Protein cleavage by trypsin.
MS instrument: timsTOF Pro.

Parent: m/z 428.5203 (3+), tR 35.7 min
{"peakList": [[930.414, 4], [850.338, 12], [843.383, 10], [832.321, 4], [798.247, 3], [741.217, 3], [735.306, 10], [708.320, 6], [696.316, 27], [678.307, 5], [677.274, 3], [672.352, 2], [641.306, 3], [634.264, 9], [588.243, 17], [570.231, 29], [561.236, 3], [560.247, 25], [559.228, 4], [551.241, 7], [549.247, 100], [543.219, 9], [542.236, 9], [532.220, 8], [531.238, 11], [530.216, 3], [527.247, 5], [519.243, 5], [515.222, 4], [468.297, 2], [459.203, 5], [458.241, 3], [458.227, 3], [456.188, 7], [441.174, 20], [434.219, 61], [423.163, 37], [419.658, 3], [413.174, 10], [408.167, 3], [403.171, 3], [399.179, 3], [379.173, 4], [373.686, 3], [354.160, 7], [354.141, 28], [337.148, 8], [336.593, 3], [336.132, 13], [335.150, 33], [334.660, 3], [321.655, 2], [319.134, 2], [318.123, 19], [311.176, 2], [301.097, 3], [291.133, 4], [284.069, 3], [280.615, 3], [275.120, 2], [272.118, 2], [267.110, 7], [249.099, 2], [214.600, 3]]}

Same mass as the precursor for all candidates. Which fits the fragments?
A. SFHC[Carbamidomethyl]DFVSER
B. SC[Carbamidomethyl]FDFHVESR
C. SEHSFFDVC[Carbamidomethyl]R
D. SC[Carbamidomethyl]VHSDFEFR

(C)

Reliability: 0.99
Assignments: EH-H2O internal (249.10), EH internal (267.11), y2-NH3 (318.12), y2 (335.15), b3-H2O (336.13), b3 (354.14), b4-H2O (423.16), y3 (434.22), b4 (441.17), y4-H2O (531.24), y4-NH3 (532.22), y4 (549.25), a5 (560.25), b5-H2O (570.23), b5 (588.24), y5-H2O (678.31), y5 (696.32), b6 (735.31), b7-H2O (832.32), y6 (843.38), b7 (850.34), y7 (930.41)